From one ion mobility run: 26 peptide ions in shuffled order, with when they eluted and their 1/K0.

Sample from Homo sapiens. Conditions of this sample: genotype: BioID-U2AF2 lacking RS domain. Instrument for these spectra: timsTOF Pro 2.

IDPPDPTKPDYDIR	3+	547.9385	55.9	0.853
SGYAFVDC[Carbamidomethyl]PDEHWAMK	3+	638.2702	66.0	0.909
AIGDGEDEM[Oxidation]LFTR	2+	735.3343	59.6	1.020
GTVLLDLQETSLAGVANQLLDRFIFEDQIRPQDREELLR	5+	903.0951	105.2	1.092
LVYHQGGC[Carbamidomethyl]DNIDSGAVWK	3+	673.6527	55.8	0.912
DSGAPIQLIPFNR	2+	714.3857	82.8	0.979
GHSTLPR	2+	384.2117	54.2	0.770
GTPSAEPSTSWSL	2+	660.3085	71.2	0.952
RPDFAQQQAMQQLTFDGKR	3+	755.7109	56.9	1.011
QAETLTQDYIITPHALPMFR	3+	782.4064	86.4	0.986
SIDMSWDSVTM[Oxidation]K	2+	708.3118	65.5	0.997
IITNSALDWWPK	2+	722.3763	83.9	0.985
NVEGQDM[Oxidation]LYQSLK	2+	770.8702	55.1	1.055
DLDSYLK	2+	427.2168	58.1	0.806
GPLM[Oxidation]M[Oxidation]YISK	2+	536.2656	47.7	0.910
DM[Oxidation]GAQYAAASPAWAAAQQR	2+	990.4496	59.4	1.160
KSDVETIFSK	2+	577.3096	45.0	0.924
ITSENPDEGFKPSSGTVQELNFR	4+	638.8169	64.2	0.962
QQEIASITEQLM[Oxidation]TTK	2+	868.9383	65.7	1.108
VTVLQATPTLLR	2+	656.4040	72.5	0.978
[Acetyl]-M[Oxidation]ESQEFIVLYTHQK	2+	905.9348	74.1	1.193
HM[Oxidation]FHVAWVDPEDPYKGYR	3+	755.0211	60.5	0.995
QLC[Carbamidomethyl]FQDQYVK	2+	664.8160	56.2	0.992
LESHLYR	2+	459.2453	50.8	0.843
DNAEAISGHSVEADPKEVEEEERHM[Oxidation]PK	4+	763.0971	44.2	1.012
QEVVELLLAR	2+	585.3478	77.8	0.909